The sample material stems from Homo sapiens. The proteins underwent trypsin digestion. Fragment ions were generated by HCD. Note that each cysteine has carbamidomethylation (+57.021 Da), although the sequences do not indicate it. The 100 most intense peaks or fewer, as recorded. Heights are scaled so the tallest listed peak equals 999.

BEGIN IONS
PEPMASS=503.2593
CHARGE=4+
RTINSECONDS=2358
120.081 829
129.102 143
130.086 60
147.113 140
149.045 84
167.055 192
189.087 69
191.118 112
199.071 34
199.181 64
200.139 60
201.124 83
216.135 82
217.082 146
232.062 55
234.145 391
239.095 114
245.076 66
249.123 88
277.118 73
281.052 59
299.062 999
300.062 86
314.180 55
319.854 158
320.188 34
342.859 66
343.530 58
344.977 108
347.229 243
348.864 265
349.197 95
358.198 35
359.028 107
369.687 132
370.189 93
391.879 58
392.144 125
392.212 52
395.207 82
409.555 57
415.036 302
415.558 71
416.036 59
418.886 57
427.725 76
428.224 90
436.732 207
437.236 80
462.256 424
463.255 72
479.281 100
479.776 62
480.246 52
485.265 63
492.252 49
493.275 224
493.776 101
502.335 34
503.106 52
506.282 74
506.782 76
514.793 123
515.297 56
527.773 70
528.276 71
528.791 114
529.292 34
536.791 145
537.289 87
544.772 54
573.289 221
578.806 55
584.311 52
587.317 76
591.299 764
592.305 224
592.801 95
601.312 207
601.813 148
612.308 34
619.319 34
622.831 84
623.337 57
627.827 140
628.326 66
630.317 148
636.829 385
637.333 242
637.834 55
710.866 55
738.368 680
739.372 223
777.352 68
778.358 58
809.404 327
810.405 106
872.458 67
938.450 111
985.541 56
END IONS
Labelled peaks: F immonium at 120.081, y(5) at 591.299, y(6) at 738.368, y(4) at 462.256, y(2) at 234.145, b(11)^2+ at 636.829, y(7) at 809.404, y(3) at 347.229, b(11)^2+ isotope at 637.333, b(8)^2+ at 493.275, y(5) isotope at 592.305, y(6) isotope at 739.372, y(5)-H2O at 573.289, b(7)^2+ at 436.732, b(10)^2+ at 601.312, b(5) at 630.317, b(10)^2+ isotope at 601.813, internal TD at 217.082, b(9)^2+ at 536.791, y(1)-H2O at 129.102, b(11)-H2O^2+ at 627.827, y(1) at 147.113, y(6)^2+ at 369.687, internal FED at 392.144, y(8) at 938.450, y(7) isotope at 810.405, b(8)^2+ isotope at 493.776, y(6)^2+ isotope at 370.189, b(7)-NH3^2+ at 428.224, internal FE-CO at 249.123, b(9)^2+ isotope at 537.289, internal IS at 201.124, y(2)-H2O at 216.135, b(7)^2+ isotope at 437.236, b(7)-H2O^2+ at 427.725, internal FE at 277.118, y(4) isotope at 463.255, b(9)-NH3^2+ at 528.276, internal TD-CO at 189.087, b(7) at 872.458, b(11)-H2O^2+ isotope at 628.326, internal ED at 245.076, y(1)-NH3 at 130.086, b(8) at 985.541, b(11)^2+ 2nd isotope at 637.834, b(9)^3+ at 358.198, internal TD-H2O at 199.071, b(5)-H2O at 612.308
Call: RKETDKNISEAFEDLSK - 0.99
Mods: none | Theoretical neutral mass: 2009.0065 Da | Error: +0.8 ppm | Observed mass: 2009.008 Da